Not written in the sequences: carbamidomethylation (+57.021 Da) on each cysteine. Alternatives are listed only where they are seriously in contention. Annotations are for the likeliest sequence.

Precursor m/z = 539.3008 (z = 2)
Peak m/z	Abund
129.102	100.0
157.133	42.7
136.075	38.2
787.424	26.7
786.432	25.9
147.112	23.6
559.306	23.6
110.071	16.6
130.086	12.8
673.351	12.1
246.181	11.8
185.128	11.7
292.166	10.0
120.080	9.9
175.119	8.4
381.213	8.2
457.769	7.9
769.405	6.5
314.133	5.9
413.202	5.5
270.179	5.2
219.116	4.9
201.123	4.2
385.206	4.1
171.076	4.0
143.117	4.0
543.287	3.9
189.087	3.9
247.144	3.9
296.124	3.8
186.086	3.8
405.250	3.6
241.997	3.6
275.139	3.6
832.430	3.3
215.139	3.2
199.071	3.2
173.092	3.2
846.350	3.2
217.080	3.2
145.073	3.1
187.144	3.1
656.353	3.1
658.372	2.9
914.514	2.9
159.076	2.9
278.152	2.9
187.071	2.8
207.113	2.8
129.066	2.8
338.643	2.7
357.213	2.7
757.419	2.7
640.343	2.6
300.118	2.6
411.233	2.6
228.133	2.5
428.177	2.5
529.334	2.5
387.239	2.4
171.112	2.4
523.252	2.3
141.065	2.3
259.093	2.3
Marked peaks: 147.112 y1 +K, 246.181 y2 +V, 559.306 y5 +PSE, 673.351 y6 +N, 786.432 y7 +L, 914.514 y8 +K, 457.769 y8^2, 292.166 b2 +YK, 405.250 b3 +L, 832.430 b7, 129.102 y1-18, 130.086 y1-17, 357.213 y3-18, 769.405 y7-17, 385.206 y7-17^2, 275.139 b2-17, 387.239 b3-18, 296.124 internal-PSE-18, 314.133 internal-PSE, 413.202 internal-PSEV, 428.177 internal-NPSE, 136.075 Y immonium
Potential peptides:
#1 YKLNPSEVK, secure, 99%
Formula: C49H80N12O15
Calculated monoisotopic mass: 1076.5866 Da
Explained intensity: 57%
Bond coverage: 6 of 8

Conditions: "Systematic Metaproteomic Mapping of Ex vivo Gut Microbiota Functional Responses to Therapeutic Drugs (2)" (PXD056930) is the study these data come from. Sample details: organism: human gut metagenome; material: feces (ex vivo cultured gut microbiota). The proteins had been digested by trypsin. Spectra were acquired by HCD fragmentation; the instrument was Orbitrap Exploris 480.